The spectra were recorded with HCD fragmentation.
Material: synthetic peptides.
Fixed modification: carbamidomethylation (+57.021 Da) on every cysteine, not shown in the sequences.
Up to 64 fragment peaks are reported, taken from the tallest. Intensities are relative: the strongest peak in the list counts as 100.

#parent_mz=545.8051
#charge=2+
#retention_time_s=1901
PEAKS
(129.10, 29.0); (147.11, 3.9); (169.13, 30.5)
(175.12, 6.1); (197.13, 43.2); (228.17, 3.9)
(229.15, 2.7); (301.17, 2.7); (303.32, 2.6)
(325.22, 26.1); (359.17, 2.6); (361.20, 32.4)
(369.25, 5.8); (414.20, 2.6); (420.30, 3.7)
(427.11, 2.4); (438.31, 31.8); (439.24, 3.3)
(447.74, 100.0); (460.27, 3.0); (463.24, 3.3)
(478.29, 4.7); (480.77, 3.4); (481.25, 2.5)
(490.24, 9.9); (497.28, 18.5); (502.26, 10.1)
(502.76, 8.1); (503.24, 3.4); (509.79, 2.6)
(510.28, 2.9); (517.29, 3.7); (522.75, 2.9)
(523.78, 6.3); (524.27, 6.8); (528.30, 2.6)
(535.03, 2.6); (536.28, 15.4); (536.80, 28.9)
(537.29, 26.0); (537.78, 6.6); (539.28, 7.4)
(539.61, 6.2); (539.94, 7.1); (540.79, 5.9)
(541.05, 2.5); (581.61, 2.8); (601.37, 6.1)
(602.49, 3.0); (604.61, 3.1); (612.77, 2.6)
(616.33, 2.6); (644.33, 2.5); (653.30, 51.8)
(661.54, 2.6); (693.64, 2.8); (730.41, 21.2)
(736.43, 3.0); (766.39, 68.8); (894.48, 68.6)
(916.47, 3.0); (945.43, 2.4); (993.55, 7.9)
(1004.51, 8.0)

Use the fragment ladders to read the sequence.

The 2+ precursor ion, m/z 545.8051, has neutral mass 1089.596 Da.

In the y series, reading runs from the C-terminus and begins at water plus a proton (19.018):
y1 175.12: +156.10 = R
y2 361.20: +186.08 = W
y3 490.24: +129.04 = E
y4 653.30: +163.06 = Y
y5 766.39: +113.09 = L/I
y6 894.48: +128.09 = K
y7 993.55: +99.07 = V
Difference between MH+ and the last y ion: 97.05 = P

Here is the b series, read from the N-terminus and starting from a proton (1.007):
b2 197.13: +196.12 = a gap that fits P + V (order open)
b3 325.22: +128.09 = K
b4 438.31: +113.09 = L/I
b5 601.37: +163.06 = Y
b6 730.41: +129.04 = E
Whole peptide (MH+, less water) minus the last b ion: 342.18 = a gap that fits R + W (order open)

With a calculated mass of 1089.597 Da, PVKLYEWR is the matched peptide. The ladders do not distinguish L from I.

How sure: 99%
Assignments: {"y1": 175.12, "y2": 361.20, "y3": 490.24, "y4": 653.30, "y5": 766.39, "y6": 894.48, "y6(2+)": 447.74, "y7": 993.55, "y7(2+)": 497.28, "b2": 197.13, "b3": 325.22, "b4": 438.31, "b5": 601.37, "b6": 730.41, "a2": 169.13, "parent-H2O(2+)": 536.80, "parent-NH3(2+)": 537.29, "VK internal": 228.17}